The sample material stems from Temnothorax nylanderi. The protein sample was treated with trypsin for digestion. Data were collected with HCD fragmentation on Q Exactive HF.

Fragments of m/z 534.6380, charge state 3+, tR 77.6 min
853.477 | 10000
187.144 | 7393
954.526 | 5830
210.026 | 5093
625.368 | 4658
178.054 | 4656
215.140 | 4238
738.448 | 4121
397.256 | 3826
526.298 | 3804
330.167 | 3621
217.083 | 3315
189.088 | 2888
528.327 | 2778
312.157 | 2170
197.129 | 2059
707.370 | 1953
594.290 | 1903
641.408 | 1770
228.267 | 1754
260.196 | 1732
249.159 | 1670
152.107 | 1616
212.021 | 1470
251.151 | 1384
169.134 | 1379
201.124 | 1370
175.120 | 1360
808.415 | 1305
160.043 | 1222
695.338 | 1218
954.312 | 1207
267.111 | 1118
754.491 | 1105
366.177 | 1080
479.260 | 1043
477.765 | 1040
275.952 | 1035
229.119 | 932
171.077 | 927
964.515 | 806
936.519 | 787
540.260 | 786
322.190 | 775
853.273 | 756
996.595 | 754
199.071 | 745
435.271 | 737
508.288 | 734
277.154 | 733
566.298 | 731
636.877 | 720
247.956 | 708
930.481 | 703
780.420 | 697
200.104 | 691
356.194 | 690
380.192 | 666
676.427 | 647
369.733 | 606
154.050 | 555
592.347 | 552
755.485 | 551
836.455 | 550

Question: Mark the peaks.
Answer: [(175.12, "y1 +R"), (528.33, "y4 +PQK"), (641.41, "y5 +L"), (754.49, "y6 +I"), (996.60, "y8 +NQ"), (636.88, "y10^2 +YL"), (217.08, "b2 +SE"), (330.17, "b3 +I"), (199.07, "b2-18"), (312.16, "b3-18"), (189.09, "a2")]

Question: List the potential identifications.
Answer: SEIYLNQILPQKR (firm, 99%)